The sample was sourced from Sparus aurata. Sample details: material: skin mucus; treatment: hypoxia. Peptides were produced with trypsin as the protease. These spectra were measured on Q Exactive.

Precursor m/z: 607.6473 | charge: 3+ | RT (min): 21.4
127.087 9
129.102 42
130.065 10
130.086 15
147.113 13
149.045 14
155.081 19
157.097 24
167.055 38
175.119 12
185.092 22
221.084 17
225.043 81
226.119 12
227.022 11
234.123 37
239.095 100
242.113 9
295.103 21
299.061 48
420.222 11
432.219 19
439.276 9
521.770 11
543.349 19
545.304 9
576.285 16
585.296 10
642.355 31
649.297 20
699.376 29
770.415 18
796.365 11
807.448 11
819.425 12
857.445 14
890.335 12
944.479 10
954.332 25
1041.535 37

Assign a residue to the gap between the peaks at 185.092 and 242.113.
Gap: 57.021 | Match: glycine (G) | Residue mass: 57.021

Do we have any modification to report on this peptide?
No modification to report.

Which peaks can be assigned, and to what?
175.119 -> y1 +R | 432.219 -> y4 +EAG | 545.304 -> y5 +I | 642.355 -> y6 +P | 699.376 -> y7 +G | 770.415 -> y8 +A | 857.445 -> y9 +S | 944.479 -> y10 +S | 1041.535 -> y11 +P | 185.092 -> b2 +SP | 242.113 -> b3 +G | 420.222 -> y9-H2O(2+) | 157.097 -> a2 | 226.119 -> int AGP

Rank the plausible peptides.
SPGPQQGKPSSAGPIEAGR, probability 99%

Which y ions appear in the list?
y1, y4, y5, y6, y7, y8, y9, y10 and y11.

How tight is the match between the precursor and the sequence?
From the calculated m/z, 607.6465, an error of +1.3 ppm follows.